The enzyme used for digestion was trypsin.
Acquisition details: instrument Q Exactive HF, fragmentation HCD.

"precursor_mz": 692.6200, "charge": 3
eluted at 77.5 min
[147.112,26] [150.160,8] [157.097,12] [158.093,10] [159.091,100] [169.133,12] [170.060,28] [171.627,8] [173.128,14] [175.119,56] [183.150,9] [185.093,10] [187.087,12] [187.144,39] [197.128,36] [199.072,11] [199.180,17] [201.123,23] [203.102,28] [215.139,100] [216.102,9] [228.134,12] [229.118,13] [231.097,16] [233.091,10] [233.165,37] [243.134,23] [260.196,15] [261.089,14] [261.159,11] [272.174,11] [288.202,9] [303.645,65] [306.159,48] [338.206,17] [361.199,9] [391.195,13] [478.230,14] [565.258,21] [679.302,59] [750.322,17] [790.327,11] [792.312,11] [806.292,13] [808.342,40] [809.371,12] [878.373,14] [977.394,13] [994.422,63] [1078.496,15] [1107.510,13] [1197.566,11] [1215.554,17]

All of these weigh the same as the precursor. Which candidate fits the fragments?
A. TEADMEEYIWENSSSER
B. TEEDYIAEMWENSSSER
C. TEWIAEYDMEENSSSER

Best fit: A

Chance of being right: 0.99
Peak identities: 159.09 (W immonium) | 994.42 (y8) | 679.30 (y6) | 175.12 (y1) | 808.34 (y7) | 203.10 (a2) | 565.26 (y5) | 231.10 (b2) | 478.23 (y4) | 806.29 (b7) | 977.39 (y8-NH3) | 391.20 (y3) | 1107.51 (y9) | 790.33 (y7-H2O) | 158.09 (y1-NH3)